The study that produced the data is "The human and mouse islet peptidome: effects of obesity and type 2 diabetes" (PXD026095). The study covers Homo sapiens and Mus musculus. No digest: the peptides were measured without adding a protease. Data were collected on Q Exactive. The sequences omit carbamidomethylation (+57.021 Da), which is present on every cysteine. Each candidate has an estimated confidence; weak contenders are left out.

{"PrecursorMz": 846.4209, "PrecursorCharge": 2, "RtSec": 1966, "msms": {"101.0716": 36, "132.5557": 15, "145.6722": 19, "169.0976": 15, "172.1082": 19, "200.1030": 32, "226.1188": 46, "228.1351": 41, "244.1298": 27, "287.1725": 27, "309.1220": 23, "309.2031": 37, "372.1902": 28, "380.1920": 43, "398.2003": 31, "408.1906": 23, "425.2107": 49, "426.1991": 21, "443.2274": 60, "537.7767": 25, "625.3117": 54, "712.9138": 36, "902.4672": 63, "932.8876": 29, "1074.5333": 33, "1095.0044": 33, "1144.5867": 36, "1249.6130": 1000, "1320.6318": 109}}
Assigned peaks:
902.4672,y(10)
1249.6130,y(13)
625.3117,y(13)^2
1320.6318,y(14)
244.1298,b(3)
372.1902,b(4)
443.2274,b(5)
1074.5333,b(11)
537.7767,b(11)^2
226.1188,b(3)-18
425.2107,b(5)-18
426.1991,b(5)-17
169.0976,int. AP
172.1082,int. QA-28
200.1030,int. QA
228.1351,int. VQ
101.0716,immonium Q
Top candidate: GSVQAPSYGARPVSSAAS
Confidence in the match: 0.90
Formula: C71H114N22O26 | Calculated monoisotopic mass: 1690.8275 Da | Precursor mass error: -0.1 ppm | Share of listed intensity explained: 82% | Cleavages seen: 5 of 17 | Source protein: Keratin, type I cytoskeletal 18 (KRT18, P05783) | Taxon: Homo sapiens | Neutral mass: 1690.827 Da